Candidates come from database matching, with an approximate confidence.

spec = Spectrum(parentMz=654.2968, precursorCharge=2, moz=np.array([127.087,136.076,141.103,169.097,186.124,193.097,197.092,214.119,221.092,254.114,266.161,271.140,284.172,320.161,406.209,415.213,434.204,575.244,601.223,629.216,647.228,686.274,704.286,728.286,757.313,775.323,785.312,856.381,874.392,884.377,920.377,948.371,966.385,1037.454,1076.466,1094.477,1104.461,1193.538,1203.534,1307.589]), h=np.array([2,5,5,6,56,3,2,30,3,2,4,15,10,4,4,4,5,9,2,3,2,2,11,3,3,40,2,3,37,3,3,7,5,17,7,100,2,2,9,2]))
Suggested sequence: NVGYVAEC[Carbamidomethyl]MHK, high
Mods: carbamidomethylation on C8
Monoisotopic mass: 1306.5798 Da
Cleavages seen: 9 of 10
Protein: Aspartate aminotransferase (LOC113493187, A0A7E5VEX4)
Residues: 416-426
Fragment matches:
284.172 y2
415.213 y3
575.244 y4
704.286 y5
775.323 y6
874.392 y7
1037.454 y8
1094.477 y9
1193.538 y10
214.119 b2
271.140 b3
434.204 b4
266.161 y2-H2O
686.274 y5-H2O
757.313 y6-H2O
856.381 y7-H2O
1076.466 y9-H2O
197.092 b2-NH3
254.114 b3-NH3
186.124 a2
406.209 a4
1307.589 parent
193.097 int(GY-CO)
221.092 int(GY)
320.161 int(VGY)
136.076 imm. Y

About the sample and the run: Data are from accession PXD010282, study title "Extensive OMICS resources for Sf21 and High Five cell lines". The study's record names Spodoptera frugiperda and Trichoplusia ni. Recorded for this sample: strain: High Five; material: cells; extract: tryptic peptides, high pH reversed-phase prefractionated; method: MaxQuant Andromeda peak list, HCD FTMS. The protease here was trypsin. Where isotope peaks gave a fragment's charge, it was converted to its singly charged m/z.